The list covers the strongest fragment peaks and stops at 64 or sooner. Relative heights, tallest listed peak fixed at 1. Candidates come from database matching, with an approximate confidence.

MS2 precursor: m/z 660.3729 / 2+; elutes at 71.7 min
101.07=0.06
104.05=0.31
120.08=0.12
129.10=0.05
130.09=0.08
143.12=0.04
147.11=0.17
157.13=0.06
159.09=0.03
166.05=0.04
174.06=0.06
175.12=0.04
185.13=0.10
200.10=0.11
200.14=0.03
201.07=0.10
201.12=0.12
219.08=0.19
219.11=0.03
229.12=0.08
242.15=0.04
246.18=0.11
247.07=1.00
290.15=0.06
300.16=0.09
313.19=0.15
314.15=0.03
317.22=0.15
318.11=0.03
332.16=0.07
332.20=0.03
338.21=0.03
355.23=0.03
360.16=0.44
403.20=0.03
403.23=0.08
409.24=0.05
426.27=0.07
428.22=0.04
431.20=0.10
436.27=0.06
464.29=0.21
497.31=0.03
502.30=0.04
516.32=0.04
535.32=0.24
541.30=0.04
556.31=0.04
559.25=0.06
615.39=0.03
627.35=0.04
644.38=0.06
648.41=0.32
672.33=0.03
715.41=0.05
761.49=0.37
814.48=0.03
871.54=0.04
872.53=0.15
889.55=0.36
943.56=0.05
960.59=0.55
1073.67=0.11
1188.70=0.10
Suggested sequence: MDIAQLLAFAVK (0.99)
Molecular formula: C61H102N14O16S
Calculated monoisotopic mass: 1318.7319 Da
Protein match: Type IV pilus twitching motility protein PilT (pilT, Q0K742)
Protein positions: 1-12
Species: Cupriavidus necator
Measured neutral mass: 1318.731 Da
Order not shown by the fragments: none
Ion assignments: 147.11: y1+; 246.18: y2+; 317.22: y3+; 464.29: y4+; 535.32: y5+; 648.41: y6+; 761.49: y7+; 889.55: y8+; 960.59: y9+; 1073.67: y10+; 1188.70: y11+; 247.07: b2+; 360.16: b3+; 431.20: b4+; 559.25: b5+; 672.33: b6+; 129.10: y1-H2O+; 130.09: y1-NH3+; 872.53: y8-NH3+; 943.56: y9-NH3+; 219.08: a2+; 332.16: a3+; 403.20: a4+; 157.13: internal IA-CO; 185.13: internal IA; 200.10: internal AQ; 201.12: internal DI-CO; 219.11: internal AF; 229.12: internal DI; 242.15: internal QL; 290.15: internal AFA; 300.16: internal DIA; 313.19: internal IAQ; 332.20: internal LAF; 355.23: internal QLL; 403.23: internal LAFA; 426.27: internal IAQL; 428.22: internal DIAQ; 101.07: imm(Q); 104.05: imm(M); 120.08: imm(F)

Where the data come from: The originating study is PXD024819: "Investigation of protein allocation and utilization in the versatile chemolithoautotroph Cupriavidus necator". Species sampled: Cupriavidus necator H16. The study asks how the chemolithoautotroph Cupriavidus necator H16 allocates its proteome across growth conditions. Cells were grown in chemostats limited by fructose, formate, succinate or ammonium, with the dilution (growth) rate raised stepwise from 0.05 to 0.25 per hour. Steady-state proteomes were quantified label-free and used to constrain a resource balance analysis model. Sample details: strain: H16 (DSM 428); genome: GCA_000009285.2; material: whole cells; setting: chemostat steady state; medium: minimal medium, ammonium limitation (fructose carbon source); dilution rate: 0.20 per hour. The enzyme used for digestion was trypsin. The measurements used Q Exactive HF as the mass spectrometer and HCD for fragmentation.